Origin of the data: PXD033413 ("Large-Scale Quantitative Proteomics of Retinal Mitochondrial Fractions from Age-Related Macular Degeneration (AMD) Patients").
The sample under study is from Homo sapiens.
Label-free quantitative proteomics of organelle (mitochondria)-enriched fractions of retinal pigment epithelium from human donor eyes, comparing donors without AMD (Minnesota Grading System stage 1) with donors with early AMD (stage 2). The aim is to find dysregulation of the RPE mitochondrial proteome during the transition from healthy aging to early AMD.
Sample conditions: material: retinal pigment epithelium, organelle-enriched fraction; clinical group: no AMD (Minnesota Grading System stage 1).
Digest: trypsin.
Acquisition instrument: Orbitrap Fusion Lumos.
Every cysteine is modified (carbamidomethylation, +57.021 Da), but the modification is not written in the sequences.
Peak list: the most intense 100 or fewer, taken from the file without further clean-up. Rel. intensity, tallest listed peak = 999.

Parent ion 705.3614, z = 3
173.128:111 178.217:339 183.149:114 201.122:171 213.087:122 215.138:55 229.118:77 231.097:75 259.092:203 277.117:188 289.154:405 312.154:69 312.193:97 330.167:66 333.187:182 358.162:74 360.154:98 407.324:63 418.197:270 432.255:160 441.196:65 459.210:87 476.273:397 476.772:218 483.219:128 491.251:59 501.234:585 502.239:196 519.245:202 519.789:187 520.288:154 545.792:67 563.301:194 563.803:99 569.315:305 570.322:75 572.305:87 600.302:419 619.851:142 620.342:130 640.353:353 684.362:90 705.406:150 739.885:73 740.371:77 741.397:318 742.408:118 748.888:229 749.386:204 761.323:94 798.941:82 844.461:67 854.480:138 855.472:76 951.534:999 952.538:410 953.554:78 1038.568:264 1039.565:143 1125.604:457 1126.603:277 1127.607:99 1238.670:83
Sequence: [+27.9949]-LFETVEELSSPLTAHVTGR
Assignment confidence: highly likely, 90%
Close rivals: none in contention
Modified residues: formylation on the N-terminus
Explained intensity: 85%
Backbone bonds with an ion: 15 of 18
Taxon: Homo sapiens
Precursor neutral mass: 2113.062 Da
Order not shown by the fragments: L1-F2, T17-R19
What each peak is:
173.128,int(TV-CO)
201.122,int(TV)
213.087,int(ET-H2O)
215.138,int(LT)
229.118,int(VE)
231.097,int(ET)
259.092,int(EE)
277.117,int(FE)
289.154,b2
312.154,int(ETV-H2O)
312.193,int(PLT)
330.167,int(ETV)
333.187,y3
358.162,int(VEE)
418.197,b3
432.255,y4
459.210,int(ETVE)
476.273,y9^2+
476.772,y9^2+ 13C
491.251,a4
501.234,b4-H2O
502.239,b4-H2O 13C
519.245,b4
519.789,y10^2+
520.288,int(PLTAH)
563.301,y11^2+
563.803,y11^2+ 13C
569.315,y5
570.322,y5 13C
600.302,b5-H2O
619.851,y12^2+
640.353,y6
684.362,y13^2+
739.885,y14-H2O^2+
740.371,y14-NH3^2+
741.397,y7
748.888,y14^2+
749.386,y14^2+ 13C
854.480,y8
951.534,y9
952.538,y9 13C
1038.568,y10
1039.565,y10 13C
1125.604,y11
1126.603,y11 13C
1127.607,y11 13C2
1238.670,y12